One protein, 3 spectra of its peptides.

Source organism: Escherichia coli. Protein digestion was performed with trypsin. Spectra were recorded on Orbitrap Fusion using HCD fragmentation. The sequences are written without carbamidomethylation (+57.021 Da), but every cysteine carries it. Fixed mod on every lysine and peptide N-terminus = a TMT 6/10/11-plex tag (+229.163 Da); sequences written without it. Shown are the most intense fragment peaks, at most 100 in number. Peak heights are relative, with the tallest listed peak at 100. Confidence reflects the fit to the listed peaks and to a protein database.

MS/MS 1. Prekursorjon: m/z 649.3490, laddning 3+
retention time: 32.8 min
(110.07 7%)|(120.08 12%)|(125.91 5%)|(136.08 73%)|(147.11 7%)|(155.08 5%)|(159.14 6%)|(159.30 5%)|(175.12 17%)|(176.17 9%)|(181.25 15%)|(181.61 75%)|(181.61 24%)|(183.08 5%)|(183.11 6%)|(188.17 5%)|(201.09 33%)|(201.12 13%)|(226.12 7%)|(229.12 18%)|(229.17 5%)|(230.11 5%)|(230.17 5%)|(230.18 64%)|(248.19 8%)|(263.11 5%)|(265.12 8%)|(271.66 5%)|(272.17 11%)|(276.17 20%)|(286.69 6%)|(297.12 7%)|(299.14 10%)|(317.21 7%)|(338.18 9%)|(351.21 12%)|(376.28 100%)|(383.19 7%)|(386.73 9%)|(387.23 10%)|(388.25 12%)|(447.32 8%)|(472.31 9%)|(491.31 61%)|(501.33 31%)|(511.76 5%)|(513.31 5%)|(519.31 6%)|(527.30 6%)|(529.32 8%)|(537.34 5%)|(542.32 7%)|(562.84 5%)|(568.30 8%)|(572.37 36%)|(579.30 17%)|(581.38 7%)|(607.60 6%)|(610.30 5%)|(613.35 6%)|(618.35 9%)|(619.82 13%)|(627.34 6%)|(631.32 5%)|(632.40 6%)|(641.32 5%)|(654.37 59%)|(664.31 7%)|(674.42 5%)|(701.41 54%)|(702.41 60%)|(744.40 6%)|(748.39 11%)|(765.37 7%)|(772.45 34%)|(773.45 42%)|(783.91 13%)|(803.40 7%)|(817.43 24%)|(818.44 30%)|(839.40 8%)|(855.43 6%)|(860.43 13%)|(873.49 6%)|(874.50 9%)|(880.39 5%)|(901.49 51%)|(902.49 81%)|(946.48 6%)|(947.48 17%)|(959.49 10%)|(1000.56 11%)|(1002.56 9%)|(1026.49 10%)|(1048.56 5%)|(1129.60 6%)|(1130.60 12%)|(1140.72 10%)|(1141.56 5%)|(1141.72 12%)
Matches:
1) SALAEAEVEYYDK	0.99
What each peak is:
136.08 → imm Y
317.21 → b1
376.28 → y1
388.25 → b2
491.31 → y2
501.33 → b3
572.37 → b4
654.37 → y3
701.41 → b5
772.45 → b6
817.43 → y4
873.49 → a7
901.49 → b7
946.48 → y5
1000.56 → b8
1129.60 → b9

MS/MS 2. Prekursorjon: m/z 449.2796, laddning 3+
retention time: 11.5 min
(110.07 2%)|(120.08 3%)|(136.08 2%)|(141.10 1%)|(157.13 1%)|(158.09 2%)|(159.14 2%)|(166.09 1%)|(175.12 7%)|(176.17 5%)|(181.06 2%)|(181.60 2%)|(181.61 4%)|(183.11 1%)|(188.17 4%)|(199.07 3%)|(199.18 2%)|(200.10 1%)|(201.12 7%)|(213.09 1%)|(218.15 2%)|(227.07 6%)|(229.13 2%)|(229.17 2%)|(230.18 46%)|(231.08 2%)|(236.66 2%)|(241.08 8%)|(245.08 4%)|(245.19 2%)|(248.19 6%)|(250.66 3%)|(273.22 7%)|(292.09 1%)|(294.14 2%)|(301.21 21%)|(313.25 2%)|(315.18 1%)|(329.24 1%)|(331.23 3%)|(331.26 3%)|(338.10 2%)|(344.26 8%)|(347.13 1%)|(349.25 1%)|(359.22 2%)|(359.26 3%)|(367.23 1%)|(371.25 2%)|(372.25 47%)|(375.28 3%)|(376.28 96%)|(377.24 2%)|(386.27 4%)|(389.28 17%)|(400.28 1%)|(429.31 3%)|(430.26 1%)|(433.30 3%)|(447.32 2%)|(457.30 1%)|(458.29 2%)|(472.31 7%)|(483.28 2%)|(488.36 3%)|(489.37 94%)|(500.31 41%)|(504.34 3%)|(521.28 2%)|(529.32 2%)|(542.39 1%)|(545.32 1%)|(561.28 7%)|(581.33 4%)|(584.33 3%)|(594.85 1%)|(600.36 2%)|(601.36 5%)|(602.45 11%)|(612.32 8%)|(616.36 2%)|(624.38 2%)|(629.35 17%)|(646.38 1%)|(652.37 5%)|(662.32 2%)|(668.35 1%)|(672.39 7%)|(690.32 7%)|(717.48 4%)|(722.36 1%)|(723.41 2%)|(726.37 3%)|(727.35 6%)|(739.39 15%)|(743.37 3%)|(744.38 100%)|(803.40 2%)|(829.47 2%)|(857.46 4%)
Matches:
1) AAQEDILK	0.99
What each peak is:
245.19 → y2++
273.22 → a1
301.21 → b1
344.26 → a2
359.26 → y1-NH3
372.25 → b2
376.28 → y1
472.31 → a3
483.28 → b3-NH3
489.37 → y2
500.31 → b3
601.36 → a4
602.45 → y3
612.32 → b4-NH3
629.35 → b4
717.48 → y4
726.37 → b5-H2O
727.35 → b5-NH3
744.38 → b5
829.47 → a6
857.46 → b6

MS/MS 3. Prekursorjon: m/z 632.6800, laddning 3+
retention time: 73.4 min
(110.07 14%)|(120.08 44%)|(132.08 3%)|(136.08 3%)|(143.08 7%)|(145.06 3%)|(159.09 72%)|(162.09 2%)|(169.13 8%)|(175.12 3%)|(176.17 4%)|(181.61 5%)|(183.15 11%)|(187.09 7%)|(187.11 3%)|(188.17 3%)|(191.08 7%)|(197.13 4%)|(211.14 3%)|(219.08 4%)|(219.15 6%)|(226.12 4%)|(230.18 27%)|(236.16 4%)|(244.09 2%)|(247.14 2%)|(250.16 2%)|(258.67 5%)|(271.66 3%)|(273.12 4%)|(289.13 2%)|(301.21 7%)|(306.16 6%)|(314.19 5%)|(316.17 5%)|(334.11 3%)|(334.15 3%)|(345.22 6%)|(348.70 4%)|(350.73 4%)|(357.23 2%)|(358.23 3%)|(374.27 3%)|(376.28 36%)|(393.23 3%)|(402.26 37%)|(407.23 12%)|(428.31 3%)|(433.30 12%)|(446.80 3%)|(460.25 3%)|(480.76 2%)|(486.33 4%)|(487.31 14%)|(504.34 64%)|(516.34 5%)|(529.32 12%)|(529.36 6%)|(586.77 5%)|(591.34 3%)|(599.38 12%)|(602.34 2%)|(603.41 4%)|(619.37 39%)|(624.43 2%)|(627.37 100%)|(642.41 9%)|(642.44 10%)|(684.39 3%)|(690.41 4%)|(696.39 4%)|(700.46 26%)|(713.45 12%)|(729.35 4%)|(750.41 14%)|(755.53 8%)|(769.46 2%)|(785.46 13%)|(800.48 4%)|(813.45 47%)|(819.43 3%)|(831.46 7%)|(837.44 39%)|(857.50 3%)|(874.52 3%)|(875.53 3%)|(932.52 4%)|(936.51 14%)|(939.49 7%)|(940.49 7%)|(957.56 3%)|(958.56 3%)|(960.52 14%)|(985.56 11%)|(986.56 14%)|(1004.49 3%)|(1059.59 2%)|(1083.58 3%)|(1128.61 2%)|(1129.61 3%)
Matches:
1) ATPQWFVSMDQK	0.99
What each peak is:
120.08 → imm F
159.09 → imm W
187.11 → VS internal
191.08 → SM-CO internal
219.08 → SM internal
219.15 → FV-CO internal
226.12 → PQ internal
244.09 → DQ internal
247.14 → FV internal
301.21 → b1
306.16 → WF-CO internal
334.11 → SMD internal
334.15 → WF internal
374.27 → a2
376.28 → y1
402.26 → b2
460.25 → y6-NH3++
486.33 → y2-H2O
487.31 → y2-NH3
504.34 → y2
599.38 → a4
602.34 → y3-NH3
619.37 → y3
627.37 → b4
750.41 → y4
785.46 → a5
813.45 → b5
819.43 → y5-H2O
837.44 → y5
932.52 → a6
936.51 → y6
960.52 → b6
1059.59 → b7
1083.58 → y7
1128.61 → b8-H2O
1129.61 → b8-NH3
Likely also present: LADIASGQPLPVAGK (3+), giving y2 433.30, b3 529.32, y4 603.41, b4 642.41, y5 700.46, b5 713.45, b6 800.48, b7 857.50, b8 985.56

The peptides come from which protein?
Isoleucine--tRNA ligase (ileS, Q8XA49).

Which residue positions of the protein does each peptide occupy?
SALAEAEVEYYDK (193-205), ATPQWFVSMDQK (417-428), AAQEDILK (694-701).

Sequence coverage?
Out of 938 residues, 33; that is 4%.